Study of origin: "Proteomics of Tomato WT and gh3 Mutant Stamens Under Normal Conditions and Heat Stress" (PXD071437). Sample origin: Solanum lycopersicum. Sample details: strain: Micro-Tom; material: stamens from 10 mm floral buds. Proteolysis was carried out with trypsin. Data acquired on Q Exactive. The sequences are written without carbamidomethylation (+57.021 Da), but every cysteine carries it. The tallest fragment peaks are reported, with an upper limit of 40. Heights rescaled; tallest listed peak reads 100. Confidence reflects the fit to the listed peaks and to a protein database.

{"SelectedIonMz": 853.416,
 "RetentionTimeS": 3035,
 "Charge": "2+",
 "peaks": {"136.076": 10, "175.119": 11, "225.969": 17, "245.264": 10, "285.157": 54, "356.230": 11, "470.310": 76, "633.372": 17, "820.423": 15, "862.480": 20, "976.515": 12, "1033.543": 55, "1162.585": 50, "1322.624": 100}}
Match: LGNVCEGNTQYPVVR
Estimated confidence: 0.90
PTMs: only the fixed ones | Calculated mass: 1704.8254 Da | Backbone bonds with an ion: 9 of 14 | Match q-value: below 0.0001 | Source protein: Uncharacterized protein (A0A3Q7HX94) | Organism: Solanum lycopersicum | Observed mass: 1704.817 Da | Order not shown by the fragments: L1-N3, T9-Q10, P12-V14
What each peak is: {"136.076": "immonium Y", "175.119": "y1", "285.157": "b3", "356.230": "y3-NH3", "470.310": "y4", "633.372": "y5", "862.480": "y7", "976.515": "y8", "1033.543": "y9", "1162.585": "y10", "1322.624": "y11"}